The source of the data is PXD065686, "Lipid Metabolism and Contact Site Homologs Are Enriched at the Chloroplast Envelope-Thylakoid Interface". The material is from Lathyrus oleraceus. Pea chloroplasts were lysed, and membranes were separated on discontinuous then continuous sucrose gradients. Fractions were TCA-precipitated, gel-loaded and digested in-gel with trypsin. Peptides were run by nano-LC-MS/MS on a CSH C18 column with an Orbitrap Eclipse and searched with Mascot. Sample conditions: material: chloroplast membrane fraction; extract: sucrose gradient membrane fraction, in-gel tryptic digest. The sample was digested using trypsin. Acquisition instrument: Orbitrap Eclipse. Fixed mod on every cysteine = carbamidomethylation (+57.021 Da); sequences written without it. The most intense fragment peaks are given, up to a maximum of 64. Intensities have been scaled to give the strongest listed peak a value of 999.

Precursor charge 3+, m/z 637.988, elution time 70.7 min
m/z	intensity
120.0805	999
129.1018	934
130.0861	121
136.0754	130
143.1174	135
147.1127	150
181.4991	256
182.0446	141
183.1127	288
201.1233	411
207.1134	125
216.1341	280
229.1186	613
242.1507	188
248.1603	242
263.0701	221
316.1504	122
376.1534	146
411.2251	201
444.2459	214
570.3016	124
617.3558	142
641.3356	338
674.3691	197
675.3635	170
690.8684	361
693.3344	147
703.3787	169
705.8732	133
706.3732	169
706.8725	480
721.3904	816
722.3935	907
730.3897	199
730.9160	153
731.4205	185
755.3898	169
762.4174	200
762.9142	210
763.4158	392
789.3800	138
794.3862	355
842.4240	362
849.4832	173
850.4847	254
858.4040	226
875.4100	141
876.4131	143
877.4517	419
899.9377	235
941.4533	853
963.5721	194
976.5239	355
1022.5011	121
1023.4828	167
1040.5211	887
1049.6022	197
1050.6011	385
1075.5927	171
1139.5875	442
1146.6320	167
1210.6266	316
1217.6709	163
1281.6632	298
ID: LDSSEVAAVVFTENM[Oxidation]KR
Estimated confidence: very strong, 99%
PTMs: oxidation on M15
Chemical formula: C81H134N22O29S
Theoretical neutral mass: 1910.9408 Da
Protein: ATP-dependent zinc metalloprotease FTSH 12 (KIW84_044279, A0A9D4XHG0)
Location: 351-367
Taxon: Pisum sativum
Residues the ladder does not order: E13-R17
Annotation: imm. F 120.0805; a2 201.1233; b2 229.1186; int VAA 242.1507; b3 316.1504; y9²⁺ 570.3016; y11²⁺ 641.3356; y12²⁺ 690.8684; y5 693.3344; y6-CH4SO 730.3897; y13²⁺ 755.3898; y6 794.3862; y15²⁺ 842.4240; y7-CH4SO 877.4517; y16²⁺ 899.9377; y7 941.4533; y8-CH4SO 976.5239; y8-H2O 1022.5011; y8 1040.5211; y9-CH4SO 1075.5927; y9 1139.5875; y10-CH4SO 1146.6320; y10 1210.6266; y11-CH4SO 1217.6709; y11 1281.6632
Probable second peptide in the scan: SKVETQDSFLDM[Oxidation]VSLKPGGVYTK, charge 4, m/z 637.08; its peaks: y1 147.1127; b2 216.1341; y2 248.1603; y3 411.2251; b4 444.2459; y7 721.3904; y8 849.4832; b8 875.4100; y10 1049.6022